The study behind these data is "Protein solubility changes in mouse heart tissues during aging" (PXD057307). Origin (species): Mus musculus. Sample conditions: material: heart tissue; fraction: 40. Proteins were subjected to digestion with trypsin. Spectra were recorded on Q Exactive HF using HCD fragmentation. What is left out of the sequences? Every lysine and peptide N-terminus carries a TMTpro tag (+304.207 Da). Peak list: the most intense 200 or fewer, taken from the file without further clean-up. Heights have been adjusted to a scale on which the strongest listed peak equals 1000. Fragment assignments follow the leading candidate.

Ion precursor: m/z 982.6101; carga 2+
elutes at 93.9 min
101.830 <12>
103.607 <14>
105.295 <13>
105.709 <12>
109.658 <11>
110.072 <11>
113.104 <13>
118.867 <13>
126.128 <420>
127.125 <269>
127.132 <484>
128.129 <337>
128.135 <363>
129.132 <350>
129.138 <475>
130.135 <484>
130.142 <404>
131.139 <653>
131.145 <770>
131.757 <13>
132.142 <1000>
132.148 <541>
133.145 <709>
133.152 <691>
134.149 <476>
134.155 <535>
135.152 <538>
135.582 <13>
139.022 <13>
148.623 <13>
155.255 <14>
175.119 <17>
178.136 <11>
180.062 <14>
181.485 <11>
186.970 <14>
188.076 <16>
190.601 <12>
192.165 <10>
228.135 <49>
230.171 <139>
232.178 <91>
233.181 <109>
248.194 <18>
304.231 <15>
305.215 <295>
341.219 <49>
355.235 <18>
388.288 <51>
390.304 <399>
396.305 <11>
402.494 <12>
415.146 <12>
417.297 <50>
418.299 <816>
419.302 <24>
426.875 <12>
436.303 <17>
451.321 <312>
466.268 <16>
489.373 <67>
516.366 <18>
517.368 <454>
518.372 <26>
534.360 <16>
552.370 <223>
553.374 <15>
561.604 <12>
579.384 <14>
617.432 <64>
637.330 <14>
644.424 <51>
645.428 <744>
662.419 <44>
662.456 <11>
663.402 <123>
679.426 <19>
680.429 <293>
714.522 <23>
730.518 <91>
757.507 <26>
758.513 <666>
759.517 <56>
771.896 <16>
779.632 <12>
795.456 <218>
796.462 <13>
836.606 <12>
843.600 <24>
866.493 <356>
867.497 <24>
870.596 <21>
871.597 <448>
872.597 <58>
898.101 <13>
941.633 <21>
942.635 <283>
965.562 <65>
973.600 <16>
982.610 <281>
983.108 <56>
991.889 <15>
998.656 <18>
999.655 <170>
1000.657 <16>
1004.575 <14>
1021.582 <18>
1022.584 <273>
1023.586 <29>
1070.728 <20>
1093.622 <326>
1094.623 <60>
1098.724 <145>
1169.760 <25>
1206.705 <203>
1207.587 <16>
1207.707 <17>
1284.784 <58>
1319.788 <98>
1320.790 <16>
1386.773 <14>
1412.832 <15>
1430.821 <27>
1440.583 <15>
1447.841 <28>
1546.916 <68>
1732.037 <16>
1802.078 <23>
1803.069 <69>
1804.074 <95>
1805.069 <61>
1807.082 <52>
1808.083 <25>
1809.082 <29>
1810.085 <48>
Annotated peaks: y1 at 451.32, y2 at 552.37, y3 at 680.43, y4 at 795.46, y5 at 866.49, y6 at 965.56, y7 at 1022.58, y8 at 1093.62, y9 at 1206.71, y10 at 1319.79, y11 at 1447.84, y12 at 1546.92, b1 at 418.30, b2 at 517.37, b3 at 645.43, b4 at 758.51, b5 at 871.60, b6 at 942.64, b7 at 999.66, b8 at 1098.72, b9 at 1169.76, b10 at 1284.78, y2-H2O at 534.36, y3-H2O at 662.42, y3-NH3 at 663.40, y7-H2O at 1004.58, y11-NH3 at 1430.82, a1 at 390.30, a2 at 489.37, a3 at 617.43, a4 at 730.52, a5 at 843.60, a8 at 1070.73, precursor-H2O^2 at 973.60, precursor^2 at 982.61, VQ internal at 228.14, VQL internal at 341.22, QLL internal at 355.24, whole tag at 305.22, reporter at 126.13, reporter at 127.13, reporter at 127.13, reporter at 128.13, reporter at 128.14, reporter at 129.13, reporter at 129.14, reporter at 130.14, reporter at 130.14, reporter at 131.14, reporter at 131.15, reporter at 132.14, reporter at 132.15, reporter at 133.15, reporter at 133.15, reporter at 134.15, reporter at 134.16, reporter at 135.15, b1 iso1 at 419.30, b2 iso1 at 518.37, y2 iso1 at 553.37, b4 iso1 at 759.52, y4 iso1 at 796.46, y5 iso1 at 867.50, b5 iso1 at 872.60, precursor^2 iso1 at 983.11, b7 iso1 at 1000.66, y7 iso1 at 1023.59, y8 iso1 at 1094.62, y9 iso1 at 1207.71, y10 iso1 at 1320.79
Assignment: IVQLLAGVADQTK (confidence 99%)
PTMs: only the fixed ones; Formula: C76[13C]14H156N18[15N]4O25; Error: +4.8 ppm; Cleavages seen: 12 of 12; From protein: Electrogenic aspartate/glutamate antiporter SLC25A12, mitochondrial (Slc25a12, Q8BH59); Taxon: Mus musculus